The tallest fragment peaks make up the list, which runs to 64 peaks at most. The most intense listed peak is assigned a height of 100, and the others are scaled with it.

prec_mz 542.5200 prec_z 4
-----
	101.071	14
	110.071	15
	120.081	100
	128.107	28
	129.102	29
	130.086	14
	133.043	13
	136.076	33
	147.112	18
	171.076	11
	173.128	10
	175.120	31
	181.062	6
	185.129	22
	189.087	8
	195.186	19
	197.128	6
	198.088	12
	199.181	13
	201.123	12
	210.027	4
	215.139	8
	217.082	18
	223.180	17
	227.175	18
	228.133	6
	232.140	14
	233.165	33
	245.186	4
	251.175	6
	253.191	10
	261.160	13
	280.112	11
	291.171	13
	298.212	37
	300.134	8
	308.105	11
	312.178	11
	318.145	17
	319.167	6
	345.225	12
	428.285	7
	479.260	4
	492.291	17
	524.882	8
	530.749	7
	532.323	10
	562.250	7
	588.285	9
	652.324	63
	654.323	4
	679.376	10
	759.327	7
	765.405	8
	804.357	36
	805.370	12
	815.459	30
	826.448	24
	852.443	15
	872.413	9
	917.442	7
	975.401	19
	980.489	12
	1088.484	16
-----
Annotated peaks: 101.071 imm Q, 110.071 imm H, 120.081 imm F, 133.043 imm C(cam), 175.120 y1, 189.087 a2, 217.082 b2, 232.140 y2, 345.225 y3, 492.291 y4, 652.324 y5, 765.405 y6, 852.443 y7, 975.401 b9, 980.489 y8, 1088.484 b10
Peptide call: TDTAMHFGNLVQSIC[Carbamidomethyl]FLGR 90%
Chemical formula: C94H147N27O28S2 | Bond coverage: 11 of 18 | Organism: Homo sapiens | Residues the ladder does not order: T1-D2, T3-N9

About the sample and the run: Origin (species): Homo sapiens. Sample details: material: ejaculated spermatozoa. The enzyme used for digestion was trypsin. Fragmentation method: HCD.